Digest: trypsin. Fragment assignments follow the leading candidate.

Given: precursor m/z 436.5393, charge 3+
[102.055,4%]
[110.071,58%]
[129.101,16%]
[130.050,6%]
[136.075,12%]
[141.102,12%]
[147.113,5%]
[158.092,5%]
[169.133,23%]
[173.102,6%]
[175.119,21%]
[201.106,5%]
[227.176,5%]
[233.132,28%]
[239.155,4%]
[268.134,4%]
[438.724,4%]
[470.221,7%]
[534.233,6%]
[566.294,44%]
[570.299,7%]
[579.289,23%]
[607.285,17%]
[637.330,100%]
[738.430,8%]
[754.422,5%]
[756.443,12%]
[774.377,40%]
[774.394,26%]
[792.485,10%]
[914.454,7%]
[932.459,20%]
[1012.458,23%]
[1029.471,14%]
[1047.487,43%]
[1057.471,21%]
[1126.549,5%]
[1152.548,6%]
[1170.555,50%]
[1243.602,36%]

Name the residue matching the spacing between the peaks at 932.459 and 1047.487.
Observed 115.028, residue mass 115.027, matched to aspartate (D).

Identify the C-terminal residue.
It is arginine (R).

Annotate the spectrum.
y1 at 175.119 | y4 at 566.294 | y5 at 637.330 | y6 at 774.394 | y8 at 932.459 | y9 at 1047.487 | y1-NH3 at 158.092 | y8-H2O at 914.454 | y9-H2O at 1029.471 | b5-CH4SO at 470.221 | b6-CH4SO at 607.285 | a2 at 233.132 | imm E at 102.055 | imm H at 110.071 | imm Y at 136.075

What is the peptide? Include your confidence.
#1 M[+15.9949]IDGTHAEYVR | very high

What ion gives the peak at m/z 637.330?
m/z 637.330 is assigned as y5, that is, the last 5 residues (AEYVR), charge 1+.

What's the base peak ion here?
m/z 637.330 is identified as y5, representing the last 5 residues (AEYVR), charge 1+.